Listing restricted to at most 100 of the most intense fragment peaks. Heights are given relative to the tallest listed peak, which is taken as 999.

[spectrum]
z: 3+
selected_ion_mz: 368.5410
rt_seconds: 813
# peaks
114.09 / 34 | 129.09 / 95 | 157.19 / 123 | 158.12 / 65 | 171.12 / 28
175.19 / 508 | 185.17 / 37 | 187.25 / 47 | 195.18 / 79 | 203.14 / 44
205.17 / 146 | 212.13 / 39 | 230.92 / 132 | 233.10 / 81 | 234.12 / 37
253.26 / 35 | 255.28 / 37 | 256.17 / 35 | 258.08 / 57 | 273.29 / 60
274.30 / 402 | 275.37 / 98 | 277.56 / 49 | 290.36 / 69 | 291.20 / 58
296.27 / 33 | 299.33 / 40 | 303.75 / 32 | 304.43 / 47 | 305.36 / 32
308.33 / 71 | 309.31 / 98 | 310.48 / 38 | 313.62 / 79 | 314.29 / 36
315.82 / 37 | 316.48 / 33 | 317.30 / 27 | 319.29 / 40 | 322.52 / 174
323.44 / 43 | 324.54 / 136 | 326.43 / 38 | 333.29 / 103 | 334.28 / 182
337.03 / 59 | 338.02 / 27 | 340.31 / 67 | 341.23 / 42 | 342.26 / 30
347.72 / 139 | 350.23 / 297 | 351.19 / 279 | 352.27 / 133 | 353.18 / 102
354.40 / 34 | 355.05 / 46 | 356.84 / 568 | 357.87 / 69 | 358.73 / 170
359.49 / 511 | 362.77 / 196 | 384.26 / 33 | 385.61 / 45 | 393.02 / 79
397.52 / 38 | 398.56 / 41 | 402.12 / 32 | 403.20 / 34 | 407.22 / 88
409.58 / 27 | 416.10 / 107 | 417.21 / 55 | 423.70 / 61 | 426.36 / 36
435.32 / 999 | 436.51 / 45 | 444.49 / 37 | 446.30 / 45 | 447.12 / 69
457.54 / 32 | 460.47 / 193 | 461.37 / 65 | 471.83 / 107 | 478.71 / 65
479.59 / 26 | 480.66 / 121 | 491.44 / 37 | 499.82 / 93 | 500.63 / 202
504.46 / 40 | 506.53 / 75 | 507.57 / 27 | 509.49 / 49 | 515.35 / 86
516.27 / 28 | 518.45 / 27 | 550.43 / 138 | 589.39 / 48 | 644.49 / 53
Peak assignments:
y1 +R 175.19
y2 +V 274.30
y4 +SV 460.47
y4++ 230.92
y5 +E 589.39
y6++ +E 359.49
y8++ +KL 480.66
b3 +SGK 273.29
b5 +LE 515.35
b6 +E 644.49
y1-H2O 157.19
precursor-H2O+++ 362.77
y4 13C 461.37
b5 13C 516.27
First choice: SGKLEESVVR, 99%
Theoretical neutral mass: 1102.5982 Da | Mass error: +2.7 ppm | Matched intensity: 26% | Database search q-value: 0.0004 | Measured neutral mass: 1102.601 Da

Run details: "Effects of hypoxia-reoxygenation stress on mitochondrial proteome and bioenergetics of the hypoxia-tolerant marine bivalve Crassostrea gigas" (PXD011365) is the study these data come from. The sample material stems from Magallana gigas. The sample: material: gill mitochondria. The peptides come from proteins digested with trypsin. The method of fragmentation was CID. Low-resolution MS/MS; allow 0.5 m/z on fragment masses.